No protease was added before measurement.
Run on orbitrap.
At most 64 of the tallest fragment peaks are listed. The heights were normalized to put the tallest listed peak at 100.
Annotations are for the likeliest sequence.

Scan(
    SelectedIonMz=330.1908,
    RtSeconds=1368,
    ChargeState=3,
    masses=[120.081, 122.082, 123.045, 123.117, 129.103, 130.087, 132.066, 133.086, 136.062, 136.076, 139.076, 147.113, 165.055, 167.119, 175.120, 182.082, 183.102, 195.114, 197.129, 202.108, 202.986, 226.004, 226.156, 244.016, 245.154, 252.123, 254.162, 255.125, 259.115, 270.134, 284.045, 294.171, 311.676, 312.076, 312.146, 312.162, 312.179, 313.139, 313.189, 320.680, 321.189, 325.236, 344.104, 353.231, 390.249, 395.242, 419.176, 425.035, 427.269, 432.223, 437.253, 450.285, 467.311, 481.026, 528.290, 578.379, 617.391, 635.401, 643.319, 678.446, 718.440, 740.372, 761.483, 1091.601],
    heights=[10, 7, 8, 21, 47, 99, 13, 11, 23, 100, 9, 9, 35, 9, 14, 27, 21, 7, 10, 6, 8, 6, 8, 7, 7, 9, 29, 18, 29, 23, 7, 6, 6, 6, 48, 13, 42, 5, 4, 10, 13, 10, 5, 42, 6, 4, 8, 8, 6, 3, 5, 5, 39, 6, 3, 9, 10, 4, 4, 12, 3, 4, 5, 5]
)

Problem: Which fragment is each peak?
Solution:
m/z 182.082: y(1)
m/z 254.162: b(2)
m/z 353.231: b(3)
m/z 450.285: b(4)
m/z 578.379: b(5)
m/z 635.401: b(6)
m/z 617.391: b(6)-H2O
m/z 395.242: b(8)-H2O 2+
m/z 325.236: a(3)
m/z 136.076: imm. Y

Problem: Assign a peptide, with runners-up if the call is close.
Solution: RPVPKGATY 99%

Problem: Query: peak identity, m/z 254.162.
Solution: The peak at m/z 254.162 is b(2): the first 2 residues (RP), charge 1+.

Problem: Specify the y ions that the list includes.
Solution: y1.

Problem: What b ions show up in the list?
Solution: b2, b3, b4, b5 and b6.